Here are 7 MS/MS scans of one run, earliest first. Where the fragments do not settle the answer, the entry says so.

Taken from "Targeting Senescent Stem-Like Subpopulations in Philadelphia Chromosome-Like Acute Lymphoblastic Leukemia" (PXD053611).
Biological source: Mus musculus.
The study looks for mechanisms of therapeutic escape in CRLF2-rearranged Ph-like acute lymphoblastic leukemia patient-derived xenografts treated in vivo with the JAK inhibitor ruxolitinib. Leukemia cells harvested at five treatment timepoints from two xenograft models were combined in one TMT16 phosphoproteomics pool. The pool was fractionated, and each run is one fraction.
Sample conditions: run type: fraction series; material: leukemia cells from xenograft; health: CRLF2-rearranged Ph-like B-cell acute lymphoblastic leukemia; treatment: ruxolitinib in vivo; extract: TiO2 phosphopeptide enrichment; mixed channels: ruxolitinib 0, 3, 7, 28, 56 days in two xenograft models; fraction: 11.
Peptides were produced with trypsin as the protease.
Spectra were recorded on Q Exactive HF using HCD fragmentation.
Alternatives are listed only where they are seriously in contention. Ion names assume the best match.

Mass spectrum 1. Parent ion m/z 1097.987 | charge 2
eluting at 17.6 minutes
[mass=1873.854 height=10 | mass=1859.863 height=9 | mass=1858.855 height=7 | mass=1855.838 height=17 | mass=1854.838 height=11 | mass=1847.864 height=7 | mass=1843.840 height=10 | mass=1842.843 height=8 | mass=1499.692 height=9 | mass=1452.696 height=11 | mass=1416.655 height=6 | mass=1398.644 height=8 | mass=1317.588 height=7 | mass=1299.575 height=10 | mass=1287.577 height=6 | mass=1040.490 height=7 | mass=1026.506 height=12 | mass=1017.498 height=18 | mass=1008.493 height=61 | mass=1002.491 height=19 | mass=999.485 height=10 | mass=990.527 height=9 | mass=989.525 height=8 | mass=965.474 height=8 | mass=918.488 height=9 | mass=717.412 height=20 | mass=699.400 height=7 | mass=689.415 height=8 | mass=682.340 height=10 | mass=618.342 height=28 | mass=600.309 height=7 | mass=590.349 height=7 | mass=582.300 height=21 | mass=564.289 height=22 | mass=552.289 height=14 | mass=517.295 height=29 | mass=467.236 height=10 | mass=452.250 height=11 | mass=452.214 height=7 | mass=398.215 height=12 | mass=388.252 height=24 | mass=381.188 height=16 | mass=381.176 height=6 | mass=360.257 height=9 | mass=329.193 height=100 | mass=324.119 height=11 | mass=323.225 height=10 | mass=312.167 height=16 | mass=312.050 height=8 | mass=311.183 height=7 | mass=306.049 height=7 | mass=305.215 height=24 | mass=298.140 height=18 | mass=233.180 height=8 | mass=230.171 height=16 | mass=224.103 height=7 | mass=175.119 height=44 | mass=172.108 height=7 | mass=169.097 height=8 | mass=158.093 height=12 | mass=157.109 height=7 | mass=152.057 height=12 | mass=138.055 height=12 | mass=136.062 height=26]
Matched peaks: y1 175.119 | y3 329.193 | b1 452.250 | b3 682.340 | y1-18 157.109 | y1-17 158.093 | y3-18 311.183 | y3-17 312.167 | y4-98 398.215 | y6-98 582.300 | b2-64 517.295 | b3-64 618.342 | b4-64 717.412 | b6-64 918.488 | b6-17 965.474 | b7-64 989.525 | cleaved tag 305.215 | b7-64 M+1 990.527
Call: (tmtpro)-M(ox)ETVSNASSSSNPSS(ph)PGR
ID confidence: favoured, 75%
Runners-up: (tmtpro)-M(ox)ETVS(ph)NASSSSNPSSPGR (outside chance, 5%)

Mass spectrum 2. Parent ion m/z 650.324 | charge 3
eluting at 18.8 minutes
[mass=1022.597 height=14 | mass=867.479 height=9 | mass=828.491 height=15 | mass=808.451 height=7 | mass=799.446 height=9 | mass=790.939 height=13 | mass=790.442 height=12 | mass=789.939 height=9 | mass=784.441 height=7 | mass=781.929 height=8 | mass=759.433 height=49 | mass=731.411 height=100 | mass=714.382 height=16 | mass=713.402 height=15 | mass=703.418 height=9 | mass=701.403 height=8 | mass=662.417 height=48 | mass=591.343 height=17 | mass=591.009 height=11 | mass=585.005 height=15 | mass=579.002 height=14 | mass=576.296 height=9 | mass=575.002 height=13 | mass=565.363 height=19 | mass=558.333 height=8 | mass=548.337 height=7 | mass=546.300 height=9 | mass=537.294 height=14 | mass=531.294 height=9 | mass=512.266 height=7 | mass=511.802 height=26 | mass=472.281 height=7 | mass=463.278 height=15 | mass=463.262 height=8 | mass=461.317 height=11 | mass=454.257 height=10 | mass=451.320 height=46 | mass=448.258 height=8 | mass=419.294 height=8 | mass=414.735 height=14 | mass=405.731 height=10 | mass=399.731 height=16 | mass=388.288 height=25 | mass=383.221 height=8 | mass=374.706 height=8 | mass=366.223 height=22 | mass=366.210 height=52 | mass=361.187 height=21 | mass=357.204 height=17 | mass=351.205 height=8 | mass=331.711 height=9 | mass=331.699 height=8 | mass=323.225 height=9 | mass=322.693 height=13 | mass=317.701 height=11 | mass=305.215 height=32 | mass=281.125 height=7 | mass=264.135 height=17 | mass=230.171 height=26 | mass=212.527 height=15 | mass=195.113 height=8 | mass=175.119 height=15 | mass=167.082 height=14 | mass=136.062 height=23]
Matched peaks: y1 451.320 | y2 565.363 | y3 662.417 | y3^2 331.711 | y6^2 512.266 | b1 461.317 | b3^2 331.699 | y2-17 548.337 | y4-98^2 366.223 | y5-98 828.491 | y6-98^2 463.278 | y7-98 1022.597 | y7-98^2 511.802 | b2-17 558.333 | b3-18^2 322.693 | b4-98 731.411 | b4-98^2 366.210 | b5-98^2 414.735 | b6-98^2 463.262 | PP internal 195.113 | cleaved tag 305.215
Call: (tmtpro)-RNSS(ph)PPPS(ph)PNK(tmtpro)
ID confidence: probable, 85%
Runners-up: (tmtpro)-RNS(ph)SPPPS(ph)PNK(tmtpro) (outside chance, 15%)
Explained intensity: 46%
Source protein: Plasma membrane calcium-transporting ATPase 1 (Atp2b1, G5E829)
Order not fixed by the main ion series: N2-S3, S4-P5, P6-S8

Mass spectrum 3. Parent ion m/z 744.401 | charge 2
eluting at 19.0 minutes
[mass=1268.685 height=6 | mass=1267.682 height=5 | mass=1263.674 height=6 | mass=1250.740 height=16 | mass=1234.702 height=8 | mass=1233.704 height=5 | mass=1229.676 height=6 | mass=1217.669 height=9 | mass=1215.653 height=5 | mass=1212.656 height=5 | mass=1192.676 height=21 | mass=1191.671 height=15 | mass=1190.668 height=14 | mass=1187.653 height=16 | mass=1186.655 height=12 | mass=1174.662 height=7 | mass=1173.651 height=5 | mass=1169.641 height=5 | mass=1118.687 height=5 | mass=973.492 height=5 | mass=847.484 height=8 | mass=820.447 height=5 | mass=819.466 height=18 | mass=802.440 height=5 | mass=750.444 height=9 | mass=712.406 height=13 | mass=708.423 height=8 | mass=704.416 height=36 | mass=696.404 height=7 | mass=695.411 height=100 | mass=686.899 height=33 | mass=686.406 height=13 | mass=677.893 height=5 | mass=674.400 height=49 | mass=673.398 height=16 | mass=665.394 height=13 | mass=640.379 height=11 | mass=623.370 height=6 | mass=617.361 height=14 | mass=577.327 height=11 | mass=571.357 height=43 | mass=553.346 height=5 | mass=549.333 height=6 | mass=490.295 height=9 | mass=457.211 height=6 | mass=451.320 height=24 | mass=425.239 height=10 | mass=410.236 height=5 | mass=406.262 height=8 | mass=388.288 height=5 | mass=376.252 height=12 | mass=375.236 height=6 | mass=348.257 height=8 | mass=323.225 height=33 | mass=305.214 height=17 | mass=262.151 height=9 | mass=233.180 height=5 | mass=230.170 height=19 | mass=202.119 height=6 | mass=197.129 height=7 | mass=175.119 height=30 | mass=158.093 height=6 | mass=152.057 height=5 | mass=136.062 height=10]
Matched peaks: y1 175.119 | y2 262.151 | y3 375.236 | y5 571.357 | b1 406.262 | b4 750.444 | y1-17 158.093 | y5-18 553.346 | y6-98 640.379 | b5-98 819.466 | b5-98^2 410.236 | prec-98^2 695.411 | cleaved tag 305.214
Call: (tmtpro)-TTSRS(ph)PVLSR
ID confidence: secure, 99%
Explained intensity: 31%
Order not fixed by the main ion series: T2-R4, P6-V7

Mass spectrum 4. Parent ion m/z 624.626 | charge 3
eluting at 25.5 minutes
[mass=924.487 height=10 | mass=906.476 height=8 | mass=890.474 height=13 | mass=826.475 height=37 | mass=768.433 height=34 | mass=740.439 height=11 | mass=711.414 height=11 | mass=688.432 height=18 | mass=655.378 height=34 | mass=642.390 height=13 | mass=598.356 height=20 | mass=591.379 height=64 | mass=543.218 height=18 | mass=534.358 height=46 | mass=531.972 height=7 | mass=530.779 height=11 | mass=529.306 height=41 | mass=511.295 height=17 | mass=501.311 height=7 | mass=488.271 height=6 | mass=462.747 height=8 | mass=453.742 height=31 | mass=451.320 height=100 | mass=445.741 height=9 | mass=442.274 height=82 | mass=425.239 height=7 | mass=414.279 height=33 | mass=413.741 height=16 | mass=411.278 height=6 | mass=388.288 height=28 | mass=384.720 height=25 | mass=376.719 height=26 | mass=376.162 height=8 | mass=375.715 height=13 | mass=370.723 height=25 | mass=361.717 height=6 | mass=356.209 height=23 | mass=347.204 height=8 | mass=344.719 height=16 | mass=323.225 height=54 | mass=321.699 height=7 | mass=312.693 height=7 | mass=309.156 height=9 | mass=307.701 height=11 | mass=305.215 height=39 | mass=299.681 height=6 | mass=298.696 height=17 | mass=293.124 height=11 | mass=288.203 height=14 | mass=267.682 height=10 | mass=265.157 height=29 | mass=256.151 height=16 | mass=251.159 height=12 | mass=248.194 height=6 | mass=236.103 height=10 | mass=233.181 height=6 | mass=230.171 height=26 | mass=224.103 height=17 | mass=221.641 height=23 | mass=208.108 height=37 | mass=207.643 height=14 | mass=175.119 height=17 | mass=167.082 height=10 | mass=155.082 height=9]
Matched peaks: y1 451.320 | y2 598.356 | y2^2 299.681 | y3 655.378 | y4^2 376.719 | b1 442.274 | b1^2 221.641 | b2 529.306 | b2^2 265.157 | b3 642.390 | b3^2 321.699 | y2-64 534.358 | y2-64^2 267.682 | y3-64 591.379 | y4-64 688.432 | y4-64^2 344.719 | b2-18 511.295 | b2-18^2 256.151 | b3-18^2 312.693 | b4-98 711.414 | b4-98^2 356.209 | b5-98 768.433 | b5-98^2 384.720 | a1 414.279 | a2 501.311 | PG internal 155.082 | cleaved tag 305.215
Call: (tmtpro)-HSLS(ph)GSS(ph)PGM(ox)K(tmtpro)
ID confidence: favoured, 75%
Runners-up: (tmtpro)-HSLS(ph)GS(ph)SPGM(ox)K(tmtpro) (outside chance, 25%)
Source protein: Serine/arginine repetitive matrix protein 2 (Srrm2, Q8BTI8)

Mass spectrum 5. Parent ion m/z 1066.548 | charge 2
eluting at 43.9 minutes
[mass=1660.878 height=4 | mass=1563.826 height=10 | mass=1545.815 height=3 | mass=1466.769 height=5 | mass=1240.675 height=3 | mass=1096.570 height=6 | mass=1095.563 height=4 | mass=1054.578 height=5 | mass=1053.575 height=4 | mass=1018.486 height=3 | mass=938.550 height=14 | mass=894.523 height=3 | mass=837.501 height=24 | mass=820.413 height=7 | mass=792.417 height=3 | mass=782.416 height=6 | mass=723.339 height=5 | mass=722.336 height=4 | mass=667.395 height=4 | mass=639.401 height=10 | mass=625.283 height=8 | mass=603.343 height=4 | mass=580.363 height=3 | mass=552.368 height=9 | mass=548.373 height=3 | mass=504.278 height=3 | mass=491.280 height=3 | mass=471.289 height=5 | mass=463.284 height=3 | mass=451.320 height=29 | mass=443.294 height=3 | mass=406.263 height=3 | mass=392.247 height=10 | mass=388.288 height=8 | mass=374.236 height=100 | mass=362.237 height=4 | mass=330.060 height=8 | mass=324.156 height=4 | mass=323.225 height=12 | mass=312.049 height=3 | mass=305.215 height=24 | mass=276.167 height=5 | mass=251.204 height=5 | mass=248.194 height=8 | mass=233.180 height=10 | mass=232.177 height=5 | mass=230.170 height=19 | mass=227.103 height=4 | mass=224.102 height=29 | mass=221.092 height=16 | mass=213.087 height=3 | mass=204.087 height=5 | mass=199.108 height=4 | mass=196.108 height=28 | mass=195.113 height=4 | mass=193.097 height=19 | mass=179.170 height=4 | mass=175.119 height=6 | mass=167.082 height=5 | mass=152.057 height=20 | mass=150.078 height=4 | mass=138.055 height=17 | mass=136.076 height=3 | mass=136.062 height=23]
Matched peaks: y1 451.320 | y2 580.363 | y3 667.395 | b1 362.237 | b2 491.280 | b5 820.413 | a2 463.284 | a5 792.417 | cleaved tag 305.215
Call: (tmtpro)-GESNQMNLDTASEK(tmtpro)
ID confidence: probable, 90%
Explained intensity: 13%
Source protein: E3 ubiquitin-protein ligase RING2 (Rnf2, Q9CQJ4)
Order not fixed by the main ion series: S3-Q5, M6-A11

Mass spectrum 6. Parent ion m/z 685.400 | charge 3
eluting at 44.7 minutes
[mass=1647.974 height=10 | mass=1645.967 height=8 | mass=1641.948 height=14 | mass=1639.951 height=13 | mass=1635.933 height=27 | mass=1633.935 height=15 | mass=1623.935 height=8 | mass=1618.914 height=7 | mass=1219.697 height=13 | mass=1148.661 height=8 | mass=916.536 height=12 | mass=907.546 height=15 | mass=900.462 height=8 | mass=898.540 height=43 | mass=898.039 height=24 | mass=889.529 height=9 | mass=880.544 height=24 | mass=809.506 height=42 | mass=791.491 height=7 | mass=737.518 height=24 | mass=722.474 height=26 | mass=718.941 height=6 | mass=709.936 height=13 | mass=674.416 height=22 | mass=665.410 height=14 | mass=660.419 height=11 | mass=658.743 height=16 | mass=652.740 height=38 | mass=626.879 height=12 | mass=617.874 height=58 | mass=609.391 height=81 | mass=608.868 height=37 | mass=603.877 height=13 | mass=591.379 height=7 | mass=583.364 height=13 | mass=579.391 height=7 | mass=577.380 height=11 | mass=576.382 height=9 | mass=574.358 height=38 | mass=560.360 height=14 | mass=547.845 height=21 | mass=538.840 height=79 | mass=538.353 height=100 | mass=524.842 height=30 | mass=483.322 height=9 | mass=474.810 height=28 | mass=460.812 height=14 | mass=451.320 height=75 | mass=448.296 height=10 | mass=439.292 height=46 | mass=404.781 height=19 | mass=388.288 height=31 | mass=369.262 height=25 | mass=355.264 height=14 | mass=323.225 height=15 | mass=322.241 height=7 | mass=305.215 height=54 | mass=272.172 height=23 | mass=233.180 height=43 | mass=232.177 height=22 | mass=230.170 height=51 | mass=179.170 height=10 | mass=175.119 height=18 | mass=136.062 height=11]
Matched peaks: y1 451.320 | y2 538.353 | y3 609.391 | y4 722.474 | y5 809.506 | y6 880.544 | b1 737.518 | b1^2 369.262 | b2^2 404.781 | y3-18 591.379 | y5-18 791.491 | y9-98 1148.661 | y10-98 1219.697 | b3-98^2 439.292 | b4-98^2 474.810 | b5-98^2 538.840 | b6-98^2 574.358 | b7-98^2 617.874 | b8-98^2 674.416 | b9-98^2 709.936 | prec-98^3 652.740 | cleaved tag 305.215
Call: (tmtpro)-K(tmtpro)AS(ph)AQASLASK(tmtpro)
ID confidence: secure, 99%
Explained intensity: 54%
Source protein: Pericentriolar material 1 protein (Pcm1, Q9R0L6)
Order not fixed by the main ion series: S3-Q5

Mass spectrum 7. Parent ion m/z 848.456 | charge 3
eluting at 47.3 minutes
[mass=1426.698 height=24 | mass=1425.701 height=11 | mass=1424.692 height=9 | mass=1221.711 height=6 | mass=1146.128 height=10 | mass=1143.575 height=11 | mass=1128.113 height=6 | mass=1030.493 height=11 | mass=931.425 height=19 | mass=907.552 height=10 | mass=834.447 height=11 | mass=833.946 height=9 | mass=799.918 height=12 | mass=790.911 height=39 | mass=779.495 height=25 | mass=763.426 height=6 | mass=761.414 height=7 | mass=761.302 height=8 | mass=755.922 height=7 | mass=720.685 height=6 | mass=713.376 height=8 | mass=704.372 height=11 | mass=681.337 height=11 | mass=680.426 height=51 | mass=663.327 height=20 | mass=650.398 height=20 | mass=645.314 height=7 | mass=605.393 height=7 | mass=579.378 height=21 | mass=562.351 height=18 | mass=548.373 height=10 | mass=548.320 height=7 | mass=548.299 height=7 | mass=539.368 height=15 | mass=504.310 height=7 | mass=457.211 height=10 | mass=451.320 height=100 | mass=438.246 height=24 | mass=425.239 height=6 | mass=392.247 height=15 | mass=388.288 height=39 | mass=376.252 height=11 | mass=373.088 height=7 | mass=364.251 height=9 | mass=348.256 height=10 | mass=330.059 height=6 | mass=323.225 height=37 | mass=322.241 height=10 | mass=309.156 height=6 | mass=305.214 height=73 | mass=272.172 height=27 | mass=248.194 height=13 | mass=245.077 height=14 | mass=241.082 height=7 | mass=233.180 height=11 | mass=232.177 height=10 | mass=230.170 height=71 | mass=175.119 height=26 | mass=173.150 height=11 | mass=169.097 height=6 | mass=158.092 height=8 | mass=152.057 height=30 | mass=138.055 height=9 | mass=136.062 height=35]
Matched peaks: y1 451.320 | y2 579.378 | y3 680.426 | y4 779.495 | y5 907.552 | y8 1221.711 | b1 392.247 | b4 761.302 | y2-17 562.351 | b3-98 548.299 | b4-98 663.327 | b5-98^2 548.320 | b8-98^2 713.376 | b10-98^2 833.946 | a1 364.251 | K(tmtpro)ESN internal 763.426 | cleaved tag 305.214 | b10-98^2 M+1 834.447
Call: (tmtpro)-SS(ph)SDK(tmtpro)ESNLQVTQK(tmtpro)
ID confidence: uncertain, 55%
Runners-up: (tmtpro)-SSS(ph)DK(tmtpro)ESNLQVTQK(tmtpro) (uncertain, 45%)
Source protein: Bromodomain and WD repeat-containing protein 1 (Brwd1, Q921C3)